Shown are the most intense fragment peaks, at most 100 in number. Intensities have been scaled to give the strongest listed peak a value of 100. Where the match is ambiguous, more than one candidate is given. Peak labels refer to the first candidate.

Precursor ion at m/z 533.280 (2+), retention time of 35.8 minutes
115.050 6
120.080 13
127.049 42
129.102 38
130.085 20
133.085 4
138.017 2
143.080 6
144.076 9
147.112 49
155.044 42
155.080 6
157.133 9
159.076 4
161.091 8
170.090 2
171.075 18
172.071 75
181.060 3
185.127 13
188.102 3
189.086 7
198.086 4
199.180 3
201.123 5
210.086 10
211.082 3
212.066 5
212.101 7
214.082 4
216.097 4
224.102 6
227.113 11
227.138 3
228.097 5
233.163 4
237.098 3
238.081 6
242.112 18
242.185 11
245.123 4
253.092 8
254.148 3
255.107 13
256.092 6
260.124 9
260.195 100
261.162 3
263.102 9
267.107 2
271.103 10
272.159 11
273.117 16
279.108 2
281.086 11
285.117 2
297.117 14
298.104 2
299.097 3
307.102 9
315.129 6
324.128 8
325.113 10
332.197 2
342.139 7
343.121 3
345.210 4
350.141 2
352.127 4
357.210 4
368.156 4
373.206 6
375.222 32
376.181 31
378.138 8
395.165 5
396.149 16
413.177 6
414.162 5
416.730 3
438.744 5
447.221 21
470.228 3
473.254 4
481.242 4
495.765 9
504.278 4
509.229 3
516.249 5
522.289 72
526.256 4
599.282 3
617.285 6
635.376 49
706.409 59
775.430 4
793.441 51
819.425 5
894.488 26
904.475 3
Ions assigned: F immonium = 120.08, y1-H2O = 129.10, y1-NH3 = 130.09, a2 = 144.08, y1 = 147.11, b2-NH3 = 155.04, int(AI-CO) = 157.13, int(SA) = 159.08, int(TS-CO) = 161.09, int(TS-H2O) = 171.08, b2 = 172.07, int(AI) = 185.13, int(NT-CO) = 188.10, int(TS) = 189.09, int(NT-H2O) = 198.09, int(NT) = 216.10, int(TSA-H2O) = 242.11, y2-H2O = 242.19, a3 = 245.12, int(SAI-H2O) = 254.15, b3-H2O = 255.11, b3-NH3 = 256.09, int(TSA) = 260.12, y2 = 260.20, int(FD) = 263.10, int(SAI) = 272.16, b3 = 273.12, int(AIF) = 332.20, b4-H2O = 342.14, b4-NH3 = 343.12, y3-H2O = 357.21, int(TSAI) = 373.21, y3 = 375.22, int(IFD) = 376.18, b5-H2O = 413.18, b5-NH3 = 414.16, y8-H2O++ = 438.74, int(AIFD) = 447.22, y9-H2O++ = 495.77, y4-H2O = 504.28, y4 = 522.29, b6-H2O = 526.26, y5 = 635.38, y6 = 706.41, y7-H2O = 775.43, y7 = 793.44, y8 = 894.49
Putative peptide: GNTSAIFDLK
Confidence: 99%
Close rivals: -
Modifications: none
Molecular formula: C47H76N12O16
Backbone bonds with an ion: 8 of 9
Neutral mass: 1064.545 Da

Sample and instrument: The proteins had been digested by trypsin. MS2 spectra: HCD, acquired on Orbitrap Exploris 480.